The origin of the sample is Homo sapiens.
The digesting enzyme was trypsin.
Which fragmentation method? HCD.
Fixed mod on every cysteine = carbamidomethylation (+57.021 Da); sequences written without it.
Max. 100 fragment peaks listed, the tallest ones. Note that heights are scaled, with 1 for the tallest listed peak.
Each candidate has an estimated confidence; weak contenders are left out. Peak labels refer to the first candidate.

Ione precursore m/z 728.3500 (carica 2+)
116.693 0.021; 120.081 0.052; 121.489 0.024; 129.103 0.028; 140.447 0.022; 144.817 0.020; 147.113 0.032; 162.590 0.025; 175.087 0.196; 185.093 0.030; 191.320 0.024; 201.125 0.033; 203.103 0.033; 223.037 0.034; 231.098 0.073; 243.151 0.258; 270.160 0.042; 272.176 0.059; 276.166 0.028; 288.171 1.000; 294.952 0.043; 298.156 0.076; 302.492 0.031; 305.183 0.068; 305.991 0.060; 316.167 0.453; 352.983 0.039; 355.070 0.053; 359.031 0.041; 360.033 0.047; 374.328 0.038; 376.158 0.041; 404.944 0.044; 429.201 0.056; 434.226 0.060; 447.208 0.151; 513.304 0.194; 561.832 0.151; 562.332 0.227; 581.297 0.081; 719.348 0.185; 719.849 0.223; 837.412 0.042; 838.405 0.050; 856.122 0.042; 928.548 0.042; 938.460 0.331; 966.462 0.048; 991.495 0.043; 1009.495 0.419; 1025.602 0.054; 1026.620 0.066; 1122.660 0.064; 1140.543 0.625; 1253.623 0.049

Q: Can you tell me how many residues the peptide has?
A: A total of 12 residues.

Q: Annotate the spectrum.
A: 147.11 -> y1, 305.18 -> y3, 434.23 -> y4, 581.30 -> y5, 837.41 -> y7, 938.46 -> y8, 1009.50 -> y9, 1140.54 -> y10, 1253.62 -> y11, 316.17 -> b2, 447.21 -> b3, 129.10 -> y1-H2O, 201.13 -> y2-NH3, 991.50 -> y9-H2O, 298.16 -> b2-H2O, 429.20 -> b3-H2O, 175.09 -> a1, 288.17 -> a2, 719.35 -> p-H2O 2+, 120.08 -> imm. F, 719.85 -> p-H2O 2+ isotope

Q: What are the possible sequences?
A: W[Oxidation]LMATQQFESAK
Probability: 90%

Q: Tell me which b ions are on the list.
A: b2 and b3.

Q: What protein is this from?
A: Solute carrier family 22 member 23 (SLC22A23, A1A5C7), residues 369 to 380.

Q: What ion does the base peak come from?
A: The ion observed at m/z 288.171 is a2. It represents the first 2 residues (WL), charge 1+, minus CO.